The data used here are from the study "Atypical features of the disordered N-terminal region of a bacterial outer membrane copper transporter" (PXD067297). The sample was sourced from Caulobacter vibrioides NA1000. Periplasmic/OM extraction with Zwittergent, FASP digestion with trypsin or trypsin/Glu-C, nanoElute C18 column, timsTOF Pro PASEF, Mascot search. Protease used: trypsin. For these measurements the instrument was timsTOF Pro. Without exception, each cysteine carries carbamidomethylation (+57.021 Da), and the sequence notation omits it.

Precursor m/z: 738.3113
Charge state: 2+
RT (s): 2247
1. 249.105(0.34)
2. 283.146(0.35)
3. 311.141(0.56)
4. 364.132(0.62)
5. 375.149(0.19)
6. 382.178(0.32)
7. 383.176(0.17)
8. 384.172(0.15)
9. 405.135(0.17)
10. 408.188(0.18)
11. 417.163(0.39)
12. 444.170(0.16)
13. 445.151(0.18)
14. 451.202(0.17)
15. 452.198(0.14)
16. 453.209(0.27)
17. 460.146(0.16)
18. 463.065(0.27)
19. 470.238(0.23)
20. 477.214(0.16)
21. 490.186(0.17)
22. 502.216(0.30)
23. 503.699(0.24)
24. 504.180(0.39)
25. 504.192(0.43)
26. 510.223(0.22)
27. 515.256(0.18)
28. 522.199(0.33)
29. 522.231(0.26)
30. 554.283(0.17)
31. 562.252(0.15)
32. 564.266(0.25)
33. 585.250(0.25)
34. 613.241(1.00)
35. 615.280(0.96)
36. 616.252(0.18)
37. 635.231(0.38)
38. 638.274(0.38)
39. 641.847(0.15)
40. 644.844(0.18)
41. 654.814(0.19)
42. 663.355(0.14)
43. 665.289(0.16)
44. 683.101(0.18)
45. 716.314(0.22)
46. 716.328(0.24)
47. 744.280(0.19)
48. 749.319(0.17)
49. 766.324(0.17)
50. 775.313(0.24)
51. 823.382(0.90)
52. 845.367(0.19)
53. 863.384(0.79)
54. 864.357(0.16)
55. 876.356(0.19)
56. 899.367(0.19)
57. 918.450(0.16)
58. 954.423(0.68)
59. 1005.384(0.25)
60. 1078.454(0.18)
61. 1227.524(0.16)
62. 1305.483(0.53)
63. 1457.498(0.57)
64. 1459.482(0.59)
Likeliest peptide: FYAACPIMSADTE
Assignment confidence: high, 99%
Mods: only the fixed ones
Calculated mass: 1474.6109 Da
Precursor error: -1.9 ppm
Bond coverage: 9 of 12
Protein's organism: Caulobacter vibrioides
Neutral mass: 1474.608 Da
Termini: one end was not made by the enzyme
Peak assignments: 249.11 = y2, 364.13 = y3, 522.20 = y5, 766.32 = y7, 863.38 = y8, 311.14 = b2, 382.18 = b3, 453.21 = b4, 613.24 = b5, 823.38 = b7, 954.42 = b8, 1227.52 = b11, 417.16 = y4-H2O, 504.19 = y5-H2O, 635.23 = y6-H2O, 845.37 = y8-H2O, 1005.38 = y9-H2O, 283.15 = a2, 585.25 = a5, 375.15 = int. SADT, 502.22 = int. CPIM, 615.28 = int. PIMSAD